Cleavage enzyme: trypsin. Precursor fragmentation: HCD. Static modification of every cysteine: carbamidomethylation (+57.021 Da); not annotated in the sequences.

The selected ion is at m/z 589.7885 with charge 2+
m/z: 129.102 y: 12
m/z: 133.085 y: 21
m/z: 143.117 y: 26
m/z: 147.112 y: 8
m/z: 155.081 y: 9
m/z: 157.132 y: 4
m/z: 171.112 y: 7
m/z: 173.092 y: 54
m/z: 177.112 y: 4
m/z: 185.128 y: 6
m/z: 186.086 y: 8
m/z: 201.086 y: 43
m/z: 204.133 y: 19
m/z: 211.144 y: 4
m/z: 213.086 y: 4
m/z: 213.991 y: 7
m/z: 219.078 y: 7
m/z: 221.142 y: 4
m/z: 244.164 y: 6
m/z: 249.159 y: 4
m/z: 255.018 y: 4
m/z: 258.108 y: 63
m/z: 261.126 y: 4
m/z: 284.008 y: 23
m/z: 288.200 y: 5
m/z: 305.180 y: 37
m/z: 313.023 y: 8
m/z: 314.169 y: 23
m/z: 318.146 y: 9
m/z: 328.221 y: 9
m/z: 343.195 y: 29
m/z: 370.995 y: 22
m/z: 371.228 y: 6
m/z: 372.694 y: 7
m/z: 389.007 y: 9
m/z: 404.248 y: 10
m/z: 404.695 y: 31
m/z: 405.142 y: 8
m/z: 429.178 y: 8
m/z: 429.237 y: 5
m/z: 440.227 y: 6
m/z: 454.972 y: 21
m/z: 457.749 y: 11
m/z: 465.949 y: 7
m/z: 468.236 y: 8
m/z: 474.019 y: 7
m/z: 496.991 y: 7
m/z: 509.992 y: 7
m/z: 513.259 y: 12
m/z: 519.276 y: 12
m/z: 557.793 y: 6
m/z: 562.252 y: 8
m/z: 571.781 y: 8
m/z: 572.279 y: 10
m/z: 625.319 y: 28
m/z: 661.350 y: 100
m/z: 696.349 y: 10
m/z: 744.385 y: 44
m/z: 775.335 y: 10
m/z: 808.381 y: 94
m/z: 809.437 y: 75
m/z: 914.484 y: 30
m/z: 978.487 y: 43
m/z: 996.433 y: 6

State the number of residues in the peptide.
Peptide length = 12 residues.

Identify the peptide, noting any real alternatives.
AEGLM(ox)AADVTGK
Confidence in the match: 0.99
Next best: -

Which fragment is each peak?
129.102 [y1-H2O] | 143.117 [internal-GL-CO] | 147.112 [y1] | 171.112 [internal-GL] | 173.092 [a2] | 201.086 [b2] | 204.133 [y2] | 219.078 [internal-M(ox)A] | 258.108 [b3] | 261.126 [internal-LM(ox)] | 305.180 [y3] | 318.146 [internal-GLM(ox)] | 372.694 [y8-CH4SO++] | 404.248 [y4] | 404.695 [y8++] | 405.142 [internal-M(ox)AAD] | 519.276 [y5] | 661.350 [y7] | 744.385 [y8-CH4SO] | 808.381 [y8] | 914.484 [y10-CH4SO] | 978.487 [y10]

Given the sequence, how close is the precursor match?
Computed m/z 589.7897, giving -2.1 ppm error.